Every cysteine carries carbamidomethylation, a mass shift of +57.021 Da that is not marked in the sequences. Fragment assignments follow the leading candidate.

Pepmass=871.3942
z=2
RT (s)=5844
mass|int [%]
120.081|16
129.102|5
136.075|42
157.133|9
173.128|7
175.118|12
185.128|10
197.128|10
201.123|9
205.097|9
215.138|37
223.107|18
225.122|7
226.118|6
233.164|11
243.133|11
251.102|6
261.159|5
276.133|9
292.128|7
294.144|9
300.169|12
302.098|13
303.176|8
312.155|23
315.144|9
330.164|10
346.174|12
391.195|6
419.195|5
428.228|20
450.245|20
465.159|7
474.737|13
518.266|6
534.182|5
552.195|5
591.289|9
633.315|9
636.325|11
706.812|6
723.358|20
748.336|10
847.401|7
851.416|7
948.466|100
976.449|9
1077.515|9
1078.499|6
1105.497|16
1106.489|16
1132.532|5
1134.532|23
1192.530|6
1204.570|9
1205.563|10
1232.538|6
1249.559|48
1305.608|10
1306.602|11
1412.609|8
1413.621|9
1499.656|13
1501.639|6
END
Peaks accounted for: {"y1 +R": 175.118, "y2 +Q": 303.176, "y3 +F": 450.245, "y4 +W": 636.325, "y5 +S": 723.358, "y6 +Q": 851.416, "y7 +P": 948.466, "y7^2": 474.737, "y8 +E": 1077.515, "y9 +G": 1134.532, "y10 +N(+0.98)": 1249.559, "y11 +Y": 1412.609, "y11^2": 706.812, "y12 +S": 1499.656, "b2 +EI": 243.133, "b3 +S": 330.164, "y10-NH3": 1232.538, "b2-H2O": 225.122, "b3-H2O": 312.155, "a2": 215.138, "int(SY-CO)": 223.107, "int(PQ)": 226.118, "int(SY)": 251.102, "int(FQ)": 276.133, "int(N(+0.98)GE)": 302.098, "int(YN(+0.98)GE)": 465.159, "immonium F": 120.081, "immonium Y": 136.075, "y11 iso1": 1413.621}
Putative IDs:
- EISYN(+0.98)GEPQSWFQR | 99%
Modifications: deamidation on N5; Molecular formula: C78H108N20O26; Mass error: -0.3 ppm; Intensity explained: 63%; Cleavages seen: 12 of 13; From protein: DNA (cytosine-5)-methyltransferase 1 (DNMT1, P26358); Location: 1385-1398; Taxon: Homo sapiens; Order not fixed by the main ion series: E1-I2
Probably co-isolated: VTYATVEEVDAAMNAR (2+), giving b2 201.123, y6 633.315, y7 748.336, y8 847.401, y9 976.449, y10 1105.497, y12 1305.608

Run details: Taxon: Homo sapiens. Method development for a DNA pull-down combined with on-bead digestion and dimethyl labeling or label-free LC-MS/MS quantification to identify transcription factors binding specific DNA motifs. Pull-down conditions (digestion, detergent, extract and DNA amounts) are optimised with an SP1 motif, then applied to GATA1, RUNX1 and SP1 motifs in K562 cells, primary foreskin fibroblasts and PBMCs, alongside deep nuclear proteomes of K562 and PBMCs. Recorded for this sample: strain: K562; treatment: none (nuclear proteome); extract: nuclear extract, FASP digest; method: label-free, SAX fractionation; fraction: SAX pH 3. Fragmentation used: HCD.